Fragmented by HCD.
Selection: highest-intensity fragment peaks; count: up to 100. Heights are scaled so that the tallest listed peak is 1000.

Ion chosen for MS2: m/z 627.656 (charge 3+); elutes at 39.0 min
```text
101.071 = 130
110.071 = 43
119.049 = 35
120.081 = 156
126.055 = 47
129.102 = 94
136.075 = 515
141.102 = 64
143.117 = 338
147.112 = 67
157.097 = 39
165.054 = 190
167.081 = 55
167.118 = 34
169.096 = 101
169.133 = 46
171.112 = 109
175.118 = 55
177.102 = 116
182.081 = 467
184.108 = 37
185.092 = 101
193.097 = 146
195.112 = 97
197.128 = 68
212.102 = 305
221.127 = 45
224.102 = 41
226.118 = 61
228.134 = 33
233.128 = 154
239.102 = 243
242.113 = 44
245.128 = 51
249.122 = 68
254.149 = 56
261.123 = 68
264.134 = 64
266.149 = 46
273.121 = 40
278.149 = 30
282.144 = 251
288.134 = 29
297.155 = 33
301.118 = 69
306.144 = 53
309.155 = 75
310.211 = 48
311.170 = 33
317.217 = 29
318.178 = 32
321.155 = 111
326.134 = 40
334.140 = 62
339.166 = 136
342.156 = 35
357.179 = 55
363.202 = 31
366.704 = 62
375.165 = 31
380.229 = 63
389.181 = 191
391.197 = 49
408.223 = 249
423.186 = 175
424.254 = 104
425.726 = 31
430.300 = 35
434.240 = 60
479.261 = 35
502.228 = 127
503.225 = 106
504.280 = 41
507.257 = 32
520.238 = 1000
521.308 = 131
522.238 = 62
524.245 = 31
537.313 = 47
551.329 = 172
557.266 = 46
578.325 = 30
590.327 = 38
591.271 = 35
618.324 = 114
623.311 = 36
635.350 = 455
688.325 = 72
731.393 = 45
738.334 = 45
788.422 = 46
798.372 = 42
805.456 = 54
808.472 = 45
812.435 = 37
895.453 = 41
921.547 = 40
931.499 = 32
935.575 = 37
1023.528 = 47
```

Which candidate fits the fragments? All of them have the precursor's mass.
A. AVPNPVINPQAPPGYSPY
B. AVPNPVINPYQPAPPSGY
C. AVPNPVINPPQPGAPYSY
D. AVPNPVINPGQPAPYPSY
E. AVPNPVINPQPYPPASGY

Candidate B, AVPNPVINPYQPAPPSGY.

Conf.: 99%
Annotated peaks: y1 (182.08); y2 (239.10); y3 (326.13); y4 (423.19); y5 (520.24); y6 (591.27); y7 (688.33); b2 (171.11); b5 (479.26); b6 (578.33); b8 (805.46); y5-H2O (502.23); y8-H2O (798.37); b8-NH3 (788.42); a2 (143.12); int(PSG-H2O) (224.10); int(PSG) (242.11); int(PPS-H2O) (264.13); int(PAP) (266.15); int(PPS) (282.14); int(QPA) (297.16); int(PNP) (309.16); int(PVI) (310.21); int(VPN) (311.17); int(PPSG) (339.17); int(PAPP) (363.20); int(NPY) (375.17); int(PYQ) (389.18); int(VPNP) (408.22); int(NPVI) (424.25); int(NPYQ) (503.23); int(PAPPSG) (507.26); int(PNPVI) (521.31); int(PYQPA) (557.27); int(PNPVIN) (635.35); imm Q (101.07); imm Y (136.08)